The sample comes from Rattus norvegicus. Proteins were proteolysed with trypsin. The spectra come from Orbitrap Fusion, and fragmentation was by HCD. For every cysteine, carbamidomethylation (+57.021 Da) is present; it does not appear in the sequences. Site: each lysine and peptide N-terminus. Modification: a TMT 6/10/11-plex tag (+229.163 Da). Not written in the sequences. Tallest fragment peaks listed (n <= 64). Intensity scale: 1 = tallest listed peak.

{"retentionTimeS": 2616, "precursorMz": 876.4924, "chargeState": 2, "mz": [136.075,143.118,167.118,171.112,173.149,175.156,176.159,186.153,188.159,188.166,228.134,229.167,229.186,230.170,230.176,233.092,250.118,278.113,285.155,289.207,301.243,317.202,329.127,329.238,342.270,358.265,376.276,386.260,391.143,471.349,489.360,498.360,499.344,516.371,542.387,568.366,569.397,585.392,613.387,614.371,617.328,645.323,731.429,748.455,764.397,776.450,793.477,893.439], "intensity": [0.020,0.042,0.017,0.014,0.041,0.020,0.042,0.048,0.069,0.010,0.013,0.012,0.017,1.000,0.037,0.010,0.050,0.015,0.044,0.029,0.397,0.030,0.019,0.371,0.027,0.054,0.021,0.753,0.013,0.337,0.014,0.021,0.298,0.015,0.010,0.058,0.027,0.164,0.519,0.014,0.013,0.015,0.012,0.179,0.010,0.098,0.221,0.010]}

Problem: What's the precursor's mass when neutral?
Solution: 1750.970 Da, i.e. (m/z − 1.00728) × 2.

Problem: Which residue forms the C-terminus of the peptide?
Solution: K (lysine).

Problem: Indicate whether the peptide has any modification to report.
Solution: No reportable modification.

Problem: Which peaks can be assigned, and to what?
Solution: 230.170 [intact tag] | 289.207 [a1] | 317.202 [b1] | 358.265 [y1-H2O] | 376.276 [y1] | 386.260 [a2] | 471.349 [y2-H2O] | 489.360 [y2] | 617.328 [a4] | 645.323 [b4] | 893.439 [b6]

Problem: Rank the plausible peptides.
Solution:
#1 SPACFTLQELK (prob. 0.98)